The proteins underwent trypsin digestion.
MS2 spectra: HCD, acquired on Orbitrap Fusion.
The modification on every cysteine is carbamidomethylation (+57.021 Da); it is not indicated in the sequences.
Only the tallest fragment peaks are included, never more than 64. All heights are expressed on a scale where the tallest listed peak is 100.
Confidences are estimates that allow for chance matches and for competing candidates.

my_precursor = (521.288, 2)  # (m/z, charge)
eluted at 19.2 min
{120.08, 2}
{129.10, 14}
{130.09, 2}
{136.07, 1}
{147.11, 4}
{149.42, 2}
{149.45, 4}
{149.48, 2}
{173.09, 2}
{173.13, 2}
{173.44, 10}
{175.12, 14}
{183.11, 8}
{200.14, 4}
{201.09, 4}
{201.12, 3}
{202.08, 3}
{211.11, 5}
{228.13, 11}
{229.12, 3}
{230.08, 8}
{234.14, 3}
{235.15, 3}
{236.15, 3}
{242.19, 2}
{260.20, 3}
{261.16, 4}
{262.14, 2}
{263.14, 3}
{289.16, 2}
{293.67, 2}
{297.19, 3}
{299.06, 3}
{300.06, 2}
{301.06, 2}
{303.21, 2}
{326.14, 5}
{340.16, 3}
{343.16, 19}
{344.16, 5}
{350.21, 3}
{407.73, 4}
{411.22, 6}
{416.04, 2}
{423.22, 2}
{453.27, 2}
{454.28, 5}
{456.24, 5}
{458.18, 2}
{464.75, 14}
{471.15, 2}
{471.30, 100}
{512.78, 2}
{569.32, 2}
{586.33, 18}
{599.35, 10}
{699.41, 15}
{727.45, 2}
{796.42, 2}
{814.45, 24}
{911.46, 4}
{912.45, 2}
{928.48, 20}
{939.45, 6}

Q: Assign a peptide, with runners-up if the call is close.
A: {"INDLDPAKR": "99%"}

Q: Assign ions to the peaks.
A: 175.12 y1, 200.14 a2, 201.12 int DL-CO, 202.08 int ND-CO, 211.11 b2-NH3, 228.13 b2, 229.12 int DL, 230.08 int ND, 236.15 y4²⁺, 293.67 y5²⁺, 297.19 int PAK, 303.21 y2, 326.14 b3-NH3, 343.16 b3, 350.21 y6²⁺, 407.73 y7²⁺, 454.28 y4-NH3, 456.24 y8-NH3²⁺, 464.75 y8²⁺, 471.30 y4, 512.78 precursor-NH3²⁺, 586.33 y5, 699.41 y6, 814.45 y7, 911.46 y8-NH3, 928.48 y8